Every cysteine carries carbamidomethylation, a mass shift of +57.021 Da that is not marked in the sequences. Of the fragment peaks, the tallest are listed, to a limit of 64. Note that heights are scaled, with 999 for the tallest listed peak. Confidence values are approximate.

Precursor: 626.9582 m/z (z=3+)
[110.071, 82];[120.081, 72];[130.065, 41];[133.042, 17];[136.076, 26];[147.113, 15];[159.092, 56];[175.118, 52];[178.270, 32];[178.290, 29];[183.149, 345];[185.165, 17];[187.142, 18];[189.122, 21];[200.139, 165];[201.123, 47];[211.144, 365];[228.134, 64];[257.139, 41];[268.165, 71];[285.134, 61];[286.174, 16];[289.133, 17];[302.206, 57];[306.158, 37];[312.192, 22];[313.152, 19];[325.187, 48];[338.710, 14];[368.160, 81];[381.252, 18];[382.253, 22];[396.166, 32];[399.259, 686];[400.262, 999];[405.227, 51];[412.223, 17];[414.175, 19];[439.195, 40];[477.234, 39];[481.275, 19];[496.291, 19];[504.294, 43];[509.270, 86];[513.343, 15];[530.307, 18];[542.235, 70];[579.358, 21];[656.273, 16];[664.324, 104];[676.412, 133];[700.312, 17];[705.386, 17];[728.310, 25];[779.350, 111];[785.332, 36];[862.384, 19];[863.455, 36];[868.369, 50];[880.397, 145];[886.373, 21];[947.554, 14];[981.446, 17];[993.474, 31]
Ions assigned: y7+ at 880.397; y6+ at 779.350; y5+ at 664.324; immonium H at 110.071; immonium F at 120.081; b4+ at 542.235; b2+ at 285.134; immonium W at 159.092; y1+ at 175.118; y3+ at 405.227; b7-H2O+ at 868.369; y4+ at 504.294; a2+ at 257.139; y2+ at 306.158; b6+ at 785.332; b3-H2O+ at 396.166; y8+ at 993.474; b5+ at 728.310; b7+ at 886.373; b3+ at 414.175; y7-H2O+ at 862.384; y2-NH3+ at 289.133; immonium C(cam) at 133.042; b8-H2O+ at 981.446; a5+ at 700.312
Peptide call: HFEQWGTLTDCVVMR (prob. 0.99)
Modifications: only the fixed ones
Elemental formula: C82H123N23O24S2
Calculated mass: 1877.8553 Da
Bond coverage: 13 of 14
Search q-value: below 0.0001
Neutral mass: 1877.853 Da
Peptide ends: one end was not made by the enzyme

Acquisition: The sample was obtained from Homo sapiens. Proteolysis was carried out with trypsin. These are HCD spectra acquired on Thermo Orbitrap Fusion Lumos Tribrid.